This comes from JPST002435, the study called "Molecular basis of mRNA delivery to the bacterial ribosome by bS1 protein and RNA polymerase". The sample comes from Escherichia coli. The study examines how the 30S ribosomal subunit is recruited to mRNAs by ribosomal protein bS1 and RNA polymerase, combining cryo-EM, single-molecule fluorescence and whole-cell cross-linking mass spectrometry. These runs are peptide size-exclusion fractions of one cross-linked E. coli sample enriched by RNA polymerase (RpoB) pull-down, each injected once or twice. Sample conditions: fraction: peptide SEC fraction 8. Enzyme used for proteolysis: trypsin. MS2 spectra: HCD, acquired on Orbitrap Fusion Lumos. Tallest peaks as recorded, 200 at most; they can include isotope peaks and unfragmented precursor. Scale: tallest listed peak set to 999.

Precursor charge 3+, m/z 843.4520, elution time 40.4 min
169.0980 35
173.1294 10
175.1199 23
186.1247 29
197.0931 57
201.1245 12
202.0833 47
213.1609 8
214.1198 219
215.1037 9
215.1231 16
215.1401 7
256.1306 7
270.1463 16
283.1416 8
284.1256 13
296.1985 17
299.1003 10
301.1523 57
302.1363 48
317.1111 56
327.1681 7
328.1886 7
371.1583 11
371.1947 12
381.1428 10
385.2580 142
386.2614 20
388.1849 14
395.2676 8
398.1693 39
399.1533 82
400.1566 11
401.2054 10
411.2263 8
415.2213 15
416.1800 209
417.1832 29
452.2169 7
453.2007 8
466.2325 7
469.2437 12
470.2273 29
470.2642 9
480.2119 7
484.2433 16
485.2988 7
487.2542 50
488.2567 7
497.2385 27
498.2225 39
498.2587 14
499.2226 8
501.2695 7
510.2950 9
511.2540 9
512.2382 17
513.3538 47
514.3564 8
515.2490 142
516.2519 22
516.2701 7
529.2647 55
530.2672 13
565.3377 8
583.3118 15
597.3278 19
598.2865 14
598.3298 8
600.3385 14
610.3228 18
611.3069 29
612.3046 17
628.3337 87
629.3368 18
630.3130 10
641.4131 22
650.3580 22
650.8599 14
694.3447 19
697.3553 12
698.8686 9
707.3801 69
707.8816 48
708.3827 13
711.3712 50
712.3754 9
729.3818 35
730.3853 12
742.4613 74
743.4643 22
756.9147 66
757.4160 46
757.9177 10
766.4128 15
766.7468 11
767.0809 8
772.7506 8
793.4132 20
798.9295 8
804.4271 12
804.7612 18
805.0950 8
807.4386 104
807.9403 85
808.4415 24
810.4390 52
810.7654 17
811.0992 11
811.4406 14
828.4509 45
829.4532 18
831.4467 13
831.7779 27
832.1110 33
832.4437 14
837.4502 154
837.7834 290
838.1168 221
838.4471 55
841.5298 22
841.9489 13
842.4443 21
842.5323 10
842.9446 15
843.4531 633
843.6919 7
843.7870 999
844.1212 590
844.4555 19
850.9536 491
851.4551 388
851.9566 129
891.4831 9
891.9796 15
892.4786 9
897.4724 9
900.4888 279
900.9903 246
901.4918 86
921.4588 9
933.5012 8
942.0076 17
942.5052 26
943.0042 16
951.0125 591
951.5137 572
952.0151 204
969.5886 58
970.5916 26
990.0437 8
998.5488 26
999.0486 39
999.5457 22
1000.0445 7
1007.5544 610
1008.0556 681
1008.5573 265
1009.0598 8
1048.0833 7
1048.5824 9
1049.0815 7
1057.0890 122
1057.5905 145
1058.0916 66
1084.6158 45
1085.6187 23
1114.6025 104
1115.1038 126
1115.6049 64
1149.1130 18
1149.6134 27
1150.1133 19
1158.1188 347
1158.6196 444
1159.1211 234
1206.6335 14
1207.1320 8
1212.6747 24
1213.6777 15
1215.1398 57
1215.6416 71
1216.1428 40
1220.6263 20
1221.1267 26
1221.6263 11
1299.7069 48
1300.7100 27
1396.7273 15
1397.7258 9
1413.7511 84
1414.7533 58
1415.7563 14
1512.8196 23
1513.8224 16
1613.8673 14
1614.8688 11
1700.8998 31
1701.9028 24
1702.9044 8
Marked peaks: 175.1199 -> y1, 385.2580 -> y3, 513.3538 -> y4, 641.4131 -> y5, 742.4613 -> y6, 841.5298 -> y7, 969.5886 -> y8, 485.2988 -> y8 2+, 1084.6158 -> y9, 1212.6747 -> y10, 1299.7069 -> y11, 650.3580 -> y11 2+, 1413.7511 -> y12, 707.3801 -> y12 2+, 1512.8196 -> y13, 756.9147 -> y13 2+, 1613.8673 -> y14, 807.4386 -> y14 2+, 1700.8998 -> y15, 850.9536 -> y15 2+, 900.4888 -> y16 2+, 951.0125 -> y17 2+, 1007.5544 -> y18 2+, 1057.0890 -> y19 2+, 1114.6025 -> y20 2+, 1158.1188 -> y21 2+, 1215.1398 -> y22 2+, 214.1198 -> b2, 301.1523 -> b3, 416.1800 -> b4, 515.2490 -> b5, 628.3337 -> b6, 729.3818 -> b7, 828.4509 -> b8, 1396.7273 -> y12-NH3, 698.8686 -> y12-NH3 2+, 798.9295 -> y14-NH3 2+, 891.4831 -> y16-H2O 2+, 891.9796 -> y16-NH3 2+, 942.0076 -> y17-H2O 2+, 942.5052 -> y17-NH3 2+, 998.5488 -> y18-H2O 2+, 999.0486 -> y18-NH3 2+, 1048.0833 -> y19-H2O 2+, 1149.1130 -> y21-H2O 2+, 1206.6335 -> y22-NH3 2+, 197.0931 -> b2-NH3, 283.1416 -> b3-H2O, 284.1256 -> b3-NH3, 398.1693 -> b4-H2O, 399.1533 -> b4-NH3, 497.2385 -> b5-H2O, 498.2225 -> b5-NH3, 610.3228 -> b6-H2O, 611.3069 -> b6-NH3, 711.3712 -> b7-H2O, 810.4390 -> b8-H2O, 897.4724 -> b9-H2O, 186.1247 -> a2, 388.1849 -> a4, 487.2542 -> a5, 600.3385 -> a6, 837.4502 -> precursor-H2O 3+, 837.7834 -> precursor-NH3 3+, 843.4531 -> precursor 3+, 173.1294 -> TV-CO internal, 201.1245 -> TV internal, 202.0833 -> NS internal, 213.1609 -> VL internal, 215.1037 -> DV internal, 215.1401 -> LT internal, 299.1003 -> NSD-H2O internal, 302.1363 -> SDV internal, 317.1111 -> NSD internal, 328.1886 -> DVL internal, 415.2213 -> SDVL internal, 215.1231 -> b2 iso1, 386.2614 -> y3 iso1, 400.1566 -> b4-NH3 iso1, 417.1832 -> b4 iso1, 488.2567 -> a5 iso1, 499.2226 -> b5-NH3 iso1, 514.3564 -> y4 iso1, 516.2519 -> b5 iso1, 612.3046 -> b6-NH3 iso1, 629.3368 -> b6 iso1, 650.8599 -> y11 2+ iso1, 707.8816 -> y12 2+ iso1, 708.3827 -> y12 2+ iso2, 712.3754 -> b7-H2O iso1, 730.3853 -> b7 iso1, 743.4643 -> y6 iso1, 757.4160 -> y13 2+ iso1, 757.9177 -> y13 2+ iso2, 807.9403 -> y14 2+ iso1, 808.4415 -> y14 2+ iso2, 811.4406 -> b8-H2O iso1, 829.4532 -> b8 iso1, 838.1168 -> precursor-NH3 3+ iso1, 838.4471 -> precursor-NH3 3+ iso2, 842.5323 -> y7 iso1, 843.7870 -> precursor 3+ iso1, 844.1212 -> precursor 3+ iso2, 844.4555 -> precursor 3+ iso3, 851.4551 -> y15 2+ iso1, 851.9566 -> y15 2+ iso2, 892.4786 -> y16-NH3 2+ iso1, 900.9903 -> y16 2+ iso1, 901.4918 -> y16 2+ iso2, 943.0042 -> y17-NH3 2+ iso1, 951.5137 -> y17 2+ iso1, 952.0151 -> y17 2+ iso2, 970.5916 -> y8 iso1, 999.5457 -> y18-NH3 2+ iso1, 1000.0445 -> y18-NH3 2+ iso2, 1008.0556 -> y18 2+ iso1, 1008.5573 -> y18 2+ iso2, 1009.0598 -> y18 2+ iso3, 1048.5824 -> y19-H2O 2+ iso1, 1049.0815 -> y19-H2O 2+ iso2, 1057.5905 -> y19 2+ iso1, 1058.0916 -> y19 2+ iso2, 1085.6187 -> y9 iso1, 1115.1038 -> y20 2+ iso1, 1115.6049 -> y20 2+ iso2, 1149.6134 -> y21-H2O 2+ iso1, 1150.1133 -> y21-H2O 2+ iso2, 1158.6196 -> y21 2+ iso1, 1159.1211 -> y21 2+ iso2, 1207.1320 -> y22-NH3 2+ iso1, 1213.6777 -> y10 iso1, 1215.6416 -> y22 2+ iso1, 1216.1428 -> y22 2+ iso2, 1300.7100 -> y11 iso1, 1397.7258 -> y12-NH3 iso1, 1414.7533 -> y12 iso1, 1415.7563 -> y12 iso2, 1513.8224 -> y13 iso1, 1614.8688 -> y14 iso1, 1701.9028 -> y15 iso1, 1702.9044 -> y15 iso2
Assignment: VNSDVLTVSTVNSQDQVTQKPLR [99%]
Precursor mass error: +3.9 ppm
Share of listed intensity explained: 94%
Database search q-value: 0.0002
Precursor neutral mass: 2527.334 Da
Order taken from the database: P21-L22